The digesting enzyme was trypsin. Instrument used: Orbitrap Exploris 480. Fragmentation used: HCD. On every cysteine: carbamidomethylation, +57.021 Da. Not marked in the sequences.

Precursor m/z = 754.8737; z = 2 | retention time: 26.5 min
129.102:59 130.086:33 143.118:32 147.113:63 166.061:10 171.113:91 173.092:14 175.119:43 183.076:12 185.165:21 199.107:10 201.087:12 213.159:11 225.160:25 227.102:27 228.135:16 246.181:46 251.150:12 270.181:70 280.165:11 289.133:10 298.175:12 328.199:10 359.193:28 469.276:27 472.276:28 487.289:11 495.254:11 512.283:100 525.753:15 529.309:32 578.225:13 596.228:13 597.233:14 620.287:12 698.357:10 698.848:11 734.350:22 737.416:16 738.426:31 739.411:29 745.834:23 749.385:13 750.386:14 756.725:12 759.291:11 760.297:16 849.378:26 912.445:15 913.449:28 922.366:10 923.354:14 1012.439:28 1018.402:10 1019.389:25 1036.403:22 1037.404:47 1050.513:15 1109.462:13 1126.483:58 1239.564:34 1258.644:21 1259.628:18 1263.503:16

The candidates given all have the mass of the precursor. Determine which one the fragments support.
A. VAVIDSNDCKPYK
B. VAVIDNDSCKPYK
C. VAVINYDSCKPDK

(C)

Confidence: 0.99
Labelled peaks: y(1) 147.113; y(3) 359.193; y(4) 487.289; y(6) 734.350; y(7) 849.378; y(8) 1012.439; y(9) 1126.483; y(10) 1239.564; y(10) 2+ 620.287; b(2) 171.113; b(3) 270.181; y(1)-H2O 129.102; y(1)-NH3 130.086; y(4)-H2O 469.276; y(9)-NH3 1109.462; a(2) 143.118